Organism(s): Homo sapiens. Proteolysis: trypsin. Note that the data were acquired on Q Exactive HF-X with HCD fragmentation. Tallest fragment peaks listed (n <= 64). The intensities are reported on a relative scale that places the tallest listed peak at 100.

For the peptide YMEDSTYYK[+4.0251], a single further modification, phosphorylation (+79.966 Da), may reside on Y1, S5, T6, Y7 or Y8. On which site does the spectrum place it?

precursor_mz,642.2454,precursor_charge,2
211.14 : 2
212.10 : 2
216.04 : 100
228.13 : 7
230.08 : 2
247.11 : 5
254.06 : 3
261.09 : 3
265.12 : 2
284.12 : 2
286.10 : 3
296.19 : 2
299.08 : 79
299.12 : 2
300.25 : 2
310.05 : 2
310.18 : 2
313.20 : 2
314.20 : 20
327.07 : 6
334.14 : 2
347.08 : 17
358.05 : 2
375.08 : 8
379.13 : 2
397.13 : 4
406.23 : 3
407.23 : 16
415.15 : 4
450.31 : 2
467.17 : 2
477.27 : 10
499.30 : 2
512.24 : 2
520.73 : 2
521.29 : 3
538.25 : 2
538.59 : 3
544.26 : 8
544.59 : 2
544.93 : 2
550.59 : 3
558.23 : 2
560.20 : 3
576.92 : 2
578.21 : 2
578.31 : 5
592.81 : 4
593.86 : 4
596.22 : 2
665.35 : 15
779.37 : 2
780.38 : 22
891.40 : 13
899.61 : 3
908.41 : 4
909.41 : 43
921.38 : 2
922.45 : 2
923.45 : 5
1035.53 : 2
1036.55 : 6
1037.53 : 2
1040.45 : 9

The modification must be on Y1, not on S5, to fit y(5) at 665.35, y(6) at 780.38 and y(7) at 909.41. Take y(5) at 665.35, y(6) at 780.38 and y(7) at 909.41: this evidence fits Y1 and not T6. y(5) at 665.35, y(6) at 780.38 and y(7) at 909.41 can be matched with the modification on Y1, but not with it on Y7. Y[+79.9663]MEDSTYYK[+4.0251], modified at Y1.

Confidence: 99%
Peak annotations: a(1) at 216.04, y(7) at 909.41, y(6) at 780.38, y(2) at 314.20, a(2) at 347.08, y(5) at 665.35, y(7)-H2O at 891.40, y(3) at 477.27, y(8) at 1040.45, b(2) at 375.08, y(4) at 578.31, internal-ME at 261.09, y(2)-H2O at 296.19, internal-TY at 265.12, y(8)++ at 520.73, internal-DSTY at 467.17